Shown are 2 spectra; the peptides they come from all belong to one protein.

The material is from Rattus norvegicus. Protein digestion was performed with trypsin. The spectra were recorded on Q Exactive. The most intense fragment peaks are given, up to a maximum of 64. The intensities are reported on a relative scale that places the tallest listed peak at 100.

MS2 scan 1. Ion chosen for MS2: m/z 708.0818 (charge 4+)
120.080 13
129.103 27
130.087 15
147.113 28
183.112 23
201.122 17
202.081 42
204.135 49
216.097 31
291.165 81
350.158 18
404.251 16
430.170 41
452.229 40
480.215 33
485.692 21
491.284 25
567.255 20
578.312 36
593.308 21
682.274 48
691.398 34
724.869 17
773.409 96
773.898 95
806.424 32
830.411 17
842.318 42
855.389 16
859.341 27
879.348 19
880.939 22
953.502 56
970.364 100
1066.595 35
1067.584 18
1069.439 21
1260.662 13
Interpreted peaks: 147.113 (y1 +K) | 204.135 (y2 +G) | 291.165 (y3 +S) | 404.251 (y4 +L) | 491.284 (y5 +S) | 578.312 (y6 +S) | 691.398 (y7 +L) | 806.424 (y8 +D) | 953.502 (y9 +F) | 1066.595 (y10 +L) | 1260.662 (y12 +GH) | 724.869 (y14²⁺ +ST) | 773.409 (y15²⁺ +P) | 830.411 (y16²⁺ +N) | 880.939 (y17²⁺ +T) | 202.081 (b2 +SN) | 452.229 (b4 +IH) | 567.255 (b5 +D) | 682.274 (b6 +D) | 842.318 (b7 +C(cam)) | 970.364 (b8 +Q) | 485.692 (b8²⁺) | 1069.439 (b9 +V) | 129.103 (y1-H2O) | 130.087 (y1-NH3) | 593.308 (y11-H2O²⁺) | 183.112 (VT-H2O internal) | 201.122 (VT internal) | 216.097 (TN internal) | 120.080 (imm(F))
Top candidate: SNIHDDC(cam)QVTNPSTGHLFDLSSLSGK
Reliability: 0.99

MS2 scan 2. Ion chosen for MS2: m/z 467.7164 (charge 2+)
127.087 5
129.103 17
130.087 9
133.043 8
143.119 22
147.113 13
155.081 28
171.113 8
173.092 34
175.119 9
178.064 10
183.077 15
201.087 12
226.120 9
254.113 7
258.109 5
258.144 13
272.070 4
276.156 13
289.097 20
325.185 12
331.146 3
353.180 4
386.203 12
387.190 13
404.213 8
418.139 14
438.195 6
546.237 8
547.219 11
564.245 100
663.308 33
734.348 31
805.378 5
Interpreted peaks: 147.113 (y1 +K) | 276.156 (y2 +E) | 404.213 (y3 +Q) | 564.245 (y4 +C(cam)) | 663.308 (y5 +V) | 734.348 (y6 +A) | 805.378 (y7 +A) | 201.087 (b2 +EA) | 129.103 (y1-H2O) | 130.087 (y1-NH3) | 258.144 (y2-H2O) | 386.203 (y3-H2O) | 387.190 (y3-NH3) | 546.237 (y4-H2O) | 547.219 (y4-NH3) | 183.077 (b2-H2O) | 254.113 (b3-H2O) | 353.180 (b4-H2O) | 173.092 (a2) | 143.119 (AV-CO internal) | 171.113 (AV internal) | 258.109 (QE internal) | 289.097 (C(cam)Q internal) | 331.146 (AVC(cam) internal) | 418.139 (C(cam)QE internal) | 133.043 (imm(C(cam)))
Top candidate: EAAVC(cam)QEK
Reliability: 0.99

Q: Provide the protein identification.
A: Cation-independent mannose-6-phosphate receptor (Igf2r, G3V824).